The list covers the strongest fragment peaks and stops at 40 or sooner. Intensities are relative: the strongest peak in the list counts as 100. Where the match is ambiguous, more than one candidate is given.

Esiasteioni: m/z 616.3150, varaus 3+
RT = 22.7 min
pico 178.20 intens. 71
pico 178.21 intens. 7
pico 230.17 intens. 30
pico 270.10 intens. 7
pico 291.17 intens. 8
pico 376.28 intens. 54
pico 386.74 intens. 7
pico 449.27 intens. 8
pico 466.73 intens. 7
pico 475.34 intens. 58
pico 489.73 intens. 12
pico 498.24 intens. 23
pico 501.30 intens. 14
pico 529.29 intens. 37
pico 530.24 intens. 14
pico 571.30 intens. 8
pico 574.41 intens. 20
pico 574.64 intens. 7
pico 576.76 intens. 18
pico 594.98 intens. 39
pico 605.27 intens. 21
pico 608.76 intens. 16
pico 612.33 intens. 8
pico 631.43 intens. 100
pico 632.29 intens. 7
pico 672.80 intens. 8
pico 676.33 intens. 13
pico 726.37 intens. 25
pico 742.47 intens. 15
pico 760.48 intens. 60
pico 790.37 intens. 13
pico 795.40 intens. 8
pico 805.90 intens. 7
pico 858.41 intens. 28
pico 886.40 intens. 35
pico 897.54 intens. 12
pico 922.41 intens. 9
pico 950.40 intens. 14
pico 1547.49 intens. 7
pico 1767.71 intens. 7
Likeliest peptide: (tmt)-NGQM(ox)NC(cam)HEGVVK(tmt)
How sure: 99%
Chemical formula: C70[13C]8H129N21[15N]2O24S2 | Theoretical neutral mass: 1845.9231 Da | Mass error: +0.0 ppm | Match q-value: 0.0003 | From protein: Ribonuclease 4 (Rnase4, Q9JJH1) | Species: Mus musculus | Order taken from the database: N1-Q3
Ions assigned:
y1	376.28
y2	475.34
y3	574.41
y4	631.43
y5	760.48
y6	897.54
y6++	449.27
b3	529.29
b4	676.33
b5	790.37
b6	950.40
b8++	608.76
y5-H2O	742.47
b4-CH4SO	612.33
b5-CH4SO	726.37
b6-CH4SO	886.40
a3	501.30
a6	922.41
parent-CH4SO+++	594.98
whole tag	230.17

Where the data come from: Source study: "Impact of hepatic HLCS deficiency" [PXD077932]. Biological source: Mus musculus. Enzyme: trypsin. MS/MS on Orbitrap Fusion Lumos, fragmentation by HCD.